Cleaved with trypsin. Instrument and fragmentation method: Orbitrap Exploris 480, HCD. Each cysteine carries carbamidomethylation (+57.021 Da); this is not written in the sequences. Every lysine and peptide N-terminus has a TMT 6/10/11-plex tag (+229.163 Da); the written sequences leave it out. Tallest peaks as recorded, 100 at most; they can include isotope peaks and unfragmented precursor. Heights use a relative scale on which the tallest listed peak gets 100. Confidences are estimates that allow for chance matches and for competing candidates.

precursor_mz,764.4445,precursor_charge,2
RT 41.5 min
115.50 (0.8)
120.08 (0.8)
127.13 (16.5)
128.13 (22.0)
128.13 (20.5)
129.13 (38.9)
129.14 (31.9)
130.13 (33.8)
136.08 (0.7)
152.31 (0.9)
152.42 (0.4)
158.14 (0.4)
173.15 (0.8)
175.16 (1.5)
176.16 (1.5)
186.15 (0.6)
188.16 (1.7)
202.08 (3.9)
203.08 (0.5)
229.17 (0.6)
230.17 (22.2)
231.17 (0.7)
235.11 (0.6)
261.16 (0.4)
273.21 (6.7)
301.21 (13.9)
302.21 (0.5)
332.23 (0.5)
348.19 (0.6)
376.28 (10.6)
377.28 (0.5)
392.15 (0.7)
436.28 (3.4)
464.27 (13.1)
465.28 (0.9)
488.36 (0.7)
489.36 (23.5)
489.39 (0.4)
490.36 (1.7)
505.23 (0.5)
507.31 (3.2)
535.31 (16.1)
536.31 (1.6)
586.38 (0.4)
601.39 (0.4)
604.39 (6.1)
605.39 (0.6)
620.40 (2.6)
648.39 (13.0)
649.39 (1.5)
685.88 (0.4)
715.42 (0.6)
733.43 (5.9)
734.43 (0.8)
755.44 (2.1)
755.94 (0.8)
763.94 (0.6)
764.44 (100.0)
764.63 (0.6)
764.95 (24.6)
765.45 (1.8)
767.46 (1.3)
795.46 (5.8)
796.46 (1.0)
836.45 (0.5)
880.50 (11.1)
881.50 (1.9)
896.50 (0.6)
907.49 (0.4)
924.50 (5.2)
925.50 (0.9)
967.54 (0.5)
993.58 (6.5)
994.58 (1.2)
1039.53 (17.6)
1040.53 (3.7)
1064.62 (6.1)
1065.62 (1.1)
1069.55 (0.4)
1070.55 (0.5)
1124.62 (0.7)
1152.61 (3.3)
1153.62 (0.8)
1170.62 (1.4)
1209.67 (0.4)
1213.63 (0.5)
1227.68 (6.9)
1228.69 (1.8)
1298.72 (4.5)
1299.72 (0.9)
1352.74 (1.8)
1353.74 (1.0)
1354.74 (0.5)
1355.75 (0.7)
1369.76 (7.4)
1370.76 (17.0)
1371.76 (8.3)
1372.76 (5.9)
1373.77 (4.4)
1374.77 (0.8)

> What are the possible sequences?
AYALFEDLK
Probability correct: 0.99
Runners-up: none

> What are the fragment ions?
Imm-F at 120.08, reporter at 127.13, reporter at 128.13, reporter at 128.13, reporter at 129.13, reporter at 129.14, reporter at 130.13, Imm-Y at 136.08, intact tag at 230.17, intact tag isotope at 231.17, internal YA at 235.11, internal LF at 261.16, a1 at 273.21, b1 at 301.21, b1 isotope at 302.21, internal YAL at 348.19, y1 at 376.28, y1 isotope at 377.28, internal FED at 392.15, a2 at 436.28, b2 at 464.27, b2 isotope at 465.28, y2 at 489.36, y2 isotope at 490.36, internal LFED at 505.23, a3 at 507.31, b3 at 535.31, b3 isotope at 536.31, y3-H2O at 586.38, y3 at 604.39, y3 isotope at 605.39, a4 at 620.40, b4 at 648.39, b4 isotope at 649.39, y4-H2O at 715.42, y4 at 733.43, y4 isotope at 734.43, precursor-H2O++ at 755.44, precursor-H2O++ isotope at 755.94, precursor++ at 764.44, precursor++ isotope at 764.95, precursor++ 2nd isotope at 765.45, a5 at 767.46, b5 at 795.46, b5 isotope at 796.46, y5 at 880.50, y5 isotope at 881.50, a6 at 896.50, b6 at 924.50, b6 isotope at 925.50, y6 at 993.58, y6 isotope at 994.58, b7 at 1039.53, b7 isotope at 1040.53, y7 at 1064.62, y7 isotope at 1065.62, a8 at 1124.62, b8 at 1152.61, b8 isotope at 1153.62, y8-H2O at 1209.67, y8 at 1227.68, y8 isotope at 1228.69

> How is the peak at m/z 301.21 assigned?
The ion b1 accounts for m/z 301.21: the first residue (A), charge 1+.

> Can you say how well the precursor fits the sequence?
The calculated value is m/z 764.4448, and the resulting error is -0.4 ppm.

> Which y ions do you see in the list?
y1, y2, y3, y4, y5, y6, y7 and y8.